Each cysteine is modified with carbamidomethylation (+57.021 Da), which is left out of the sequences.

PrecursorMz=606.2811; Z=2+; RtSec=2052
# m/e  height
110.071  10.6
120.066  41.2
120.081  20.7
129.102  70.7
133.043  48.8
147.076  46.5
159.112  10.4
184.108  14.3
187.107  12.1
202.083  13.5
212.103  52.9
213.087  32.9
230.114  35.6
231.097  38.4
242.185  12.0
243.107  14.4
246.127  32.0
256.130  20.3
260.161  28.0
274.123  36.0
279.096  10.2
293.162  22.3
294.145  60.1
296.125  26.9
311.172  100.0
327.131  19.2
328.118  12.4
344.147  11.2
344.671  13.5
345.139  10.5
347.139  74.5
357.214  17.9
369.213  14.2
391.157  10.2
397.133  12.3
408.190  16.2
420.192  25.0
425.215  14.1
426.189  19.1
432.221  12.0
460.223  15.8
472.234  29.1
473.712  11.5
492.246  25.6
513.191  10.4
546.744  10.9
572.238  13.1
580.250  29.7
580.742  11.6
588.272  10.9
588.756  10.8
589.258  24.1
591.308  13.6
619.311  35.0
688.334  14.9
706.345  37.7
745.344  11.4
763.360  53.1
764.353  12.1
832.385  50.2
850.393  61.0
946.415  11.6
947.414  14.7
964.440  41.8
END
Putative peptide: KLDDFSGSNQT
Confidence: 99%
Theoretical neutral mass: 1210.5466 Da; Bond coverage: 9 of 10; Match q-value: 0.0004; From protein: Thioredoxin (txna, Q7ZUI4); Position in protein: 87-97; Protein's organism: Danio rerio; Cleavage: one end was not made by the enzyme; Residues the ladder does not order: K1-L2
Assignments:
y1+: 120.066
b2+: 242.185
b3+: 357.214
b4+: 472.234
b5+: 619.311
b6+: 706.345
b7+: 763.360
b8+: 850.393
b9+: 964.440
b10++: 546.744
y2-H2O+: 230.114
y2-NH3+: 231.097
y3-NH3+: 345.139
b6-H2O+: 688.334
b6-H2O++: 344.671
b7-H2O+: 745.344
b8-H2O+: 832.385
b9-H2O+: 946.415
b9-NH3+: 947.414
b9-H2O++: 473.712
internal LDD: 344.147
imm F: 120.081

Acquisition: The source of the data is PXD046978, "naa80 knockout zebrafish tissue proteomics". Species of origin: Danio rerio. Peptides were produced with trypsin as the protease. Instrument: Orbitrap Exploris 480 (fragmentation by HCD).